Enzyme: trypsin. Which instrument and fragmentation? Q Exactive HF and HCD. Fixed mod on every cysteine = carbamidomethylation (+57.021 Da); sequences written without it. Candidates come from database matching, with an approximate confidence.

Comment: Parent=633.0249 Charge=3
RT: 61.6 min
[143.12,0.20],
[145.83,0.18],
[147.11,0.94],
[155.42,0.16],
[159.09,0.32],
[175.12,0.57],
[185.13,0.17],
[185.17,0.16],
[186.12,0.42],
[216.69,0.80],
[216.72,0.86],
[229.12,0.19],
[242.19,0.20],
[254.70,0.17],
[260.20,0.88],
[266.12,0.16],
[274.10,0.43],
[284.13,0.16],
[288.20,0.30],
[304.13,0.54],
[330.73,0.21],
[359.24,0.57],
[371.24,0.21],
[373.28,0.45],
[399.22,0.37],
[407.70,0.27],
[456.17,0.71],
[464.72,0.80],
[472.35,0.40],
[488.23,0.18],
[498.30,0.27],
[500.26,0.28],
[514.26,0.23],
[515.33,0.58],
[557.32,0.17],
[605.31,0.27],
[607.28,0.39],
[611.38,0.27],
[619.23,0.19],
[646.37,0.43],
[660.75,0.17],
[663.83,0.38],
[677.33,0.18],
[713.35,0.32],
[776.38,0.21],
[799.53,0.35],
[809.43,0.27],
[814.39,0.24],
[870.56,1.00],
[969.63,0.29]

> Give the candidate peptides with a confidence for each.
KGTMTTGHNVADLVVILK [0.99]

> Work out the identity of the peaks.
| m/z | ion |
|---|---|
| 147.11 | y1 |
| 186.12 | b2 |
| 242.19 | y2-H2O |
| 260.20 | y2 |
| 373.28 | y3 |
| 399.22 | int(VADL) |
| 407.70 | b8^2 |
| 464.72 | b9^2 |
| 472.35 | y4 |
| 514.26 | b10^2 |
| 607.28 | b12^2 |
| 663.83 | b13^2 |
| 677.33 | b7 |
| 713.35 | b14^2 |
| 799.53 | y7 |
| 814.39 | b8 |
| 870.56 | y8 |
| 969.63 | y9 |

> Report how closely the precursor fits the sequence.
Theory gives m/z 633.0240; the error is then +1.4 ppm.

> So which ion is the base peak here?
What appears at m/z 870.56 is y8, namely the last 8 residues (ADLVVILK), charge 1+.